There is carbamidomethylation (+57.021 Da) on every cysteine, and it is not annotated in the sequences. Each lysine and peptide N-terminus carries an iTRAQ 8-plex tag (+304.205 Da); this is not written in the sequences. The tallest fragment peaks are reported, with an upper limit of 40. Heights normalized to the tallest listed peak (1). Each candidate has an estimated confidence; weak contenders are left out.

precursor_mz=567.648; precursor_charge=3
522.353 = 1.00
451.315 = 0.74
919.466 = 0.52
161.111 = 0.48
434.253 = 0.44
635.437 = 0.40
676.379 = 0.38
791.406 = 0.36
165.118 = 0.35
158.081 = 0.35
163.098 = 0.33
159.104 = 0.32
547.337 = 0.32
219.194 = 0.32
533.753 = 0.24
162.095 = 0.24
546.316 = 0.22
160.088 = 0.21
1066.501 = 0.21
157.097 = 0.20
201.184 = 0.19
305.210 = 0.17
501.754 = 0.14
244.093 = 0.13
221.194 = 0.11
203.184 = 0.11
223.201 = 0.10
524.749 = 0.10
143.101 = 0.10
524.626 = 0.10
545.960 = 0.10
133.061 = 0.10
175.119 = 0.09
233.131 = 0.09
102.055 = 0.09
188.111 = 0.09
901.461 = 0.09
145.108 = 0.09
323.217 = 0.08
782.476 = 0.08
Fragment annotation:
y1 +K: 451.315
y2 +A: 522.353
y3 +L: 635.437
y4 +M(+15.99): 782.476
b1 +E: 434.253
b2 +L: 547.337
b3 +E: 676.379
b4 +D: 791.406
b5 +Q: 919.466
b6 +M(+15.99): 1066.501
b5-H2O: 901.461
parent-CH4SO^3+: 546.316
int. DQ: 244.093
imm. E: 102.055
cleaved tag: 305.210
Proposed peptide: ELEDQM(+15.99)LAK (firm, 99%)
Molecular formula: C59[13C]14H125N17[15N]2O24S
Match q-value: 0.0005
Observed mass: 1699.922 Da

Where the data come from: Taxon: Phaeodactylum tricornutum. The sample: material: cells. The digestion used trypsin. What were the spectra measured on? LTQ Orbitrap Velos.